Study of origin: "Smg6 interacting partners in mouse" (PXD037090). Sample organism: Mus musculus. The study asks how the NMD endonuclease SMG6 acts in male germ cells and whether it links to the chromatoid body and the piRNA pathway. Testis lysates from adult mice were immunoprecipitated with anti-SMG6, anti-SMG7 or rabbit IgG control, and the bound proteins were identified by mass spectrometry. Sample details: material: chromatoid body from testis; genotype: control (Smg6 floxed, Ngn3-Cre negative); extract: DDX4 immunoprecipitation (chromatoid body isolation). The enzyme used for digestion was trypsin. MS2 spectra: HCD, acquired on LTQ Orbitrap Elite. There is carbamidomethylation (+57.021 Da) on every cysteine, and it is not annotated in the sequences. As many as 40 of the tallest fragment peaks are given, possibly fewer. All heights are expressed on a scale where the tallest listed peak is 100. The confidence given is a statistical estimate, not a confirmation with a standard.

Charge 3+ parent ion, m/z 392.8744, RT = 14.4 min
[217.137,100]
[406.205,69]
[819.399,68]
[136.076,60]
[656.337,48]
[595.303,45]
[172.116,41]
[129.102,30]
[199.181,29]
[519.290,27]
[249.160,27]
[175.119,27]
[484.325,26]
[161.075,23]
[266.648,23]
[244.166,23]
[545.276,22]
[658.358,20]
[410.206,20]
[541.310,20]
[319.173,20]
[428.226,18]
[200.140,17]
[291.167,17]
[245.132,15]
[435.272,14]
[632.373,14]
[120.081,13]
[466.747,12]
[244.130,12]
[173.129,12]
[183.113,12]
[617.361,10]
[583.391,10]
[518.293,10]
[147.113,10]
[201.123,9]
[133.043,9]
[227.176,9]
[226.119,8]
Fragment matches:
* 147.113 = y1+ +K
* 291.167 = y3+ +GS
* 428.226 = y4+ +H
* 541.310 = y5+ +L
* 656.337 = y6+ +D
* 819.399 = y7+ +Y
* 410.206 = y7++
* 466.747 = y8++ +I
* 245.132 = b2+ +MI
* 129.102 = y1-H2O+
* 217.137 = a2+
* 136.076 = Imm-Y
Peptide call: MIIYDLHGSK, 99%
PTMs: none | Bonds covered: 7 of 9 | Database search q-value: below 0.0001 | Taxon: Mus musculus | Order not shown by the fragments: M1-I2, G8-S9
Likely also present: GMDKILLSSGR (3+, m/z 392.88): y1+ 175.119, y3+ 319.173, y4+ 406.205, y5+ 519.290, b5+ 545.276, y6+ 632.373, b6+ 658.358